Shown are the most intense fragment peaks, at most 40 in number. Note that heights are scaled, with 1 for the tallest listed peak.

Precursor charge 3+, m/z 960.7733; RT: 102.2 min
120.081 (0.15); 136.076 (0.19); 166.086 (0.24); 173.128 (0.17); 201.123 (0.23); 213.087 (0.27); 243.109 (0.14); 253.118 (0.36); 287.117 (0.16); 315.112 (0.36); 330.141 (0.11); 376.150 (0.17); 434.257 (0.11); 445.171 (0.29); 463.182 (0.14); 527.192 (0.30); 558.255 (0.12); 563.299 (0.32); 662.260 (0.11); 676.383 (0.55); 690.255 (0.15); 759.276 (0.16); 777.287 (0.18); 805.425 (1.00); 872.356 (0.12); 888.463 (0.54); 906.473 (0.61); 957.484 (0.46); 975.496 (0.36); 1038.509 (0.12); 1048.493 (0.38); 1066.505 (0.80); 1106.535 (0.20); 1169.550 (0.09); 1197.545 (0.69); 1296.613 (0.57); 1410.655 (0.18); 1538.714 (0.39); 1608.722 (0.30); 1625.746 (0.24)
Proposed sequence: (+304.21)-EELETC(+57.02)MVNQSPGC(+57.02)PDYSILSF
Chance of being right: 99%
Runners-up: -
Modifications: a TMTpro tag on the N-terminus, carbamidomethylation on C6 and carbamidomethylation on C14
Chemical formula: C117[13C]7H191N27[15N]2O43S3
Mass error: -0.3 ppm
Intensity explained: 82%
Cleavages seen: 13 of 21
Taxon: Rattus norvegicus
Matched peaks:
m/z 166.09: y1
m/z 253.12: y2
m/z 434.26: b1
m/z 563.30: b2
m/z 676.38: b3
m/z 805.43: b4
m/z 906.47: b5
m/z 1066.51: b6
m/z 1197.55: b7
m/z 1296.61: b8
m/z 1410.66: b9
m/z 1538.71: b10
m/z 1625.75: b11
m/z 888.46: b5-H2O
m/z 1048.49: b6-H2O
m/z 1608.72: b11-NH3
m/z 1038.51: a6
m/z 1169.55: a7
m/z 173.13: internal SI-CO
m/z 201.12: internal SI
m/z 213.09: internal PD
m/z 243.11: internal NQ
m/z 315.11: internal PGC(+57.02)
m/z 330.14: internal NQS
m/z 376.15: internal PDY
m/z 463.18: internal PDYS
m/z 527.19: internal PGC(+57.02)PD
m/z 690.26: internal PGC(+57.02)PDY
m/z 120.08: imm(F)
m/z 136.08: imm(Y)

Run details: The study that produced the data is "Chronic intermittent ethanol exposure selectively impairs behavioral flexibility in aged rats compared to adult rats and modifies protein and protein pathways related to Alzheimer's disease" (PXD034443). Origin (species): Rattus norvegicus. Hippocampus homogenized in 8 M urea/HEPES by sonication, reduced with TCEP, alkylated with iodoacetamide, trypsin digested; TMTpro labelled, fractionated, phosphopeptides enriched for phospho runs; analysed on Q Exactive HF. Recorded for this sample: material: hippocampus; time: aged (70 weeks old at start); tmt mix: ethanol gavage and water gavage rats; fraction: 15. Protease for the digest: trypsin. Analysis was carried out on Q Exactive HF.